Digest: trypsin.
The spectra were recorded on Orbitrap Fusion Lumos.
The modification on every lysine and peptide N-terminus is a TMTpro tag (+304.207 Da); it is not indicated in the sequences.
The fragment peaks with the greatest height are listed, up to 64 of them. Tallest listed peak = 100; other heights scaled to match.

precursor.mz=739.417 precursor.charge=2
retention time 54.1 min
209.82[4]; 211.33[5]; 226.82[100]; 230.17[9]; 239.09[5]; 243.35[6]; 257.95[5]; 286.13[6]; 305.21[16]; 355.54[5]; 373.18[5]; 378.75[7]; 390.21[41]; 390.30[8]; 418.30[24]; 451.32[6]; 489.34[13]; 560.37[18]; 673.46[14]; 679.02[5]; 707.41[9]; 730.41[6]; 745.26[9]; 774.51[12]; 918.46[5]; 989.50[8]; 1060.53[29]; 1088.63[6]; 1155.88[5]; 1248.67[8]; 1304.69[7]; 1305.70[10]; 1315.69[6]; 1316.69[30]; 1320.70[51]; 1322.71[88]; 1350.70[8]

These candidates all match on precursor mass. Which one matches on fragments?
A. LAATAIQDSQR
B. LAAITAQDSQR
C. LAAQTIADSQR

Option B.

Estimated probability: 0.99
Ion assignments: 305.21 intact tag, 373.18 y3-NH3, 390.21 y3, 390.30 a1, 418.30 b1, 489.34 b2, 560.37 b3, 673.46 b4, 730.41 prec-H2O^2, 774.51 b5, 918.46 y8, 989.50 y9, 1060.53 y10, 1088.63 b8